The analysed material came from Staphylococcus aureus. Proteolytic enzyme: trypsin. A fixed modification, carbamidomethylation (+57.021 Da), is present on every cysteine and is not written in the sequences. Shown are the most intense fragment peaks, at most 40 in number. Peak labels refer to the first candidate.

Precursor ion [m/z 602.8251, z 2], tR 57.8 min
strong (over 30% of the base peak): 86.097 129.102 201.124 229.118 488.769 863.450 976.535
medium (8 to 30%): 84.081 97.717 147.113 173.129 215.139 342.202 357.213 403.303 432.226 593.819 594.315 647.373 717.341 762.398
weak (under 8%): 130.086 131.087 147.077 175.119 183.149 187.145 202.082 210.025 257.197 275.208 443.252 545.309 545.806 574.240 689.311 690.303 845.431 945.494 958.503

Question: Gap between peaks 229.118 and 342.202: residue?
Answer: The gap amounts to 113.084; the matching residue is leucine or isoleucine (L/I) at residue mass 113.084.

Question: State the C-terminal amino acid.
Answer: Lysine, i.e. K.

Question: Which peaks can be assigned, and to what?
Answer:
147.113  y1
275.208  y2
403.303  y3
647.373  y5
762.398  y6
863.450  y7
432.226  y7 2+
976.535  y8
488.769  y8 2+
545.309  y9 2+
229.118  b2
342.202  b3
443.252  b4
129.102  y1-H2O
130.086  y1-NH3
257.197  y2-H2O
845.431  y7-H2O
201.124  a2
593.819  precursor-H2O 2+
594.315  precursor-NH3 2+
187.145  internal IT-CO
215.139  internal IT
84.081  K-NH3 immonium
86.097  L/I immonium

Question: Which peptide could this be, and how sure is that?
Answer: DIITDEDKKK
ID confidence: 99%

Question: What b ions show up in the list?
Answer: b2, b3 and b4.

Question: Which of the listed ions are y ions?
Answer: y1, y2, y3, y5, y6, y7, y8 and y9.

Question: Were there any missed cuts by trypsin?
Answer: 2 altogether: after K8 and K9.

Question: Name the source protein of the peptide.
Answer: Hydroxymethylglutaryl-CoA synthase (mvaS, A0A380DX60), residues 61 to 70; the same sequence is also encoded elsewhere (other genes: 1).